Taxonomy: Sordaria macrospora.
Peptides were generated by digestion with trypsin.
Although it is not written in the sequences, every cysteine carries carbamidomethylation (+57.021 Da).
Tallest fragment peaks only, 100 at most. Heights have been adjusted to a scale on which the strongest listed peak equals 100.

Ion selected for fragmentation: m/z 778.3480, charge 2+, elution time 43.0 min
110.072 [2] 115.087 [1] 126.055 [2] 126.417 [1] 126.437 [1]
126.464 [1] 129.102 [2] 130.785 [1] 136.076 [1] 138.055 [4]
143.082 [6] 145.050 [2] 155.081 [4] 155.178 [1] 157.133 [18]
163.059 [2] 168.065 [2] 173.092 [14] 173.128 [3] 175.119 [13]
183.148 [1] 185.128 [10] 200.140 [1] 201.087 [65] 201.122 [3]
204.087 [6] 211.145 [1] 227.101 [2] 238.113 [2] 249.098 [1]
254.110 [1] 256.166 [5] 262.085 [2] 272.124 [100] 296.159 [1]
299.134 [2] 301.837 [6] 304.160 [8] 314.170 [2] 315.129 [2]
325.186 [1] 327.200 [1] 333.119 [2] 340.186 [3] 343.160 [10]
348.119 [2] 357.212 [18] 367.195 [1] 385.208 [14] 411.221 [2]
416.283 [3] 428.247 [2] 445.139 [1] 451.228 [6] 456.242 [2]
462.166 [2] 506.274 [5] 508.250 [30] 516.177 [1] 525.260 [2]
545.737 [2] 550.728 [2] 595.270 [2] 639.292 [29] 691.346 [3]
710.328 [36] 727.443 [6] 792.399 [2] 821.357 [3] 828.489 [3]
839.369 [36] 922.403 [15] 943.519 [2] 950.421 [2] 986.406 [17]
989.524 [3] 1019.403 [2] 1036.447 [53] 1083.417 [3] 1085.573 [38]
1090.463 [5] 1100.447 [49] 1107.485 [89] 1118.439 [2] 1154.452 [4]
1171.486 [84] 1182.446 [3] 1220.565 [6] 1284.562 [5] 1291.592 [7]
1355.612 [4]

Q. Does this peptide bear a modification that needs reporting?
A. Yes, it is modified: oxidation on M7.

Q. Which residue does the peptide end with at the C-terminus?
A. The residue is arginine (R).

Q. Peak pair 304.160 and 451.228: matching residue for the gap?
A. For a gap of 147.068, the match is phenylalanine (F), with residue mass 147.068.

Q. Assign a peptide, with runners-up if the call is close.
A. AEAIANM[Oxidation]EAMGFER
Chance of being right: 99%
Runners-up: n/a

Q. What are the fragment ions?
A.
ion	m/z
internal AI-CO	157.133
a2	173.092
y1	175.119
internal AI	185.128
b2	201.087
b3-H2O	254.110
internal AIA	256.166
internal NM[Oxidation]	262.085
b3	272.124
internal EAI-H2O	296.159
y2	304.160
internal EAI	314.170
internal ANM[Oxidation]	333.119
internal M[Oxidation]EA	348.119
a4	357.212
b4-H2O	367.195
b4	385.208
a5	428.247
y3	451.228
b5	456.242
internal ANM[Oxidation]E	462.166
y4	508.250
y9++	550.728
y5	639.292
y6	710.328
y7-H2O	821.357
y7	839.369
y8-CH4SO	922.403
y8	986.406
y9-CH4SO	1036.447
y9-NH3	1083.417
y9	1100.447
y10-CH4SO	1107.485
y10-NH3	1154.452
y10	1171.486
y11-CH4SO	1220.565
y11	1284.562
y12	1355.612

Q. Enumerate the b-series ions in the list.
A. b2, b3, b4 and b5.

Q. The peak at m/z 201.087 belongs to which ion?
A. You are looking at b2 at m/z 201.087, which corresponds to the first 2 residues (AE), charge 1+.

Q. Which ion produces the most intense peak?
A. The peak at m/z 272.124 is b3: the first 3 residues (AEA), charge 1+.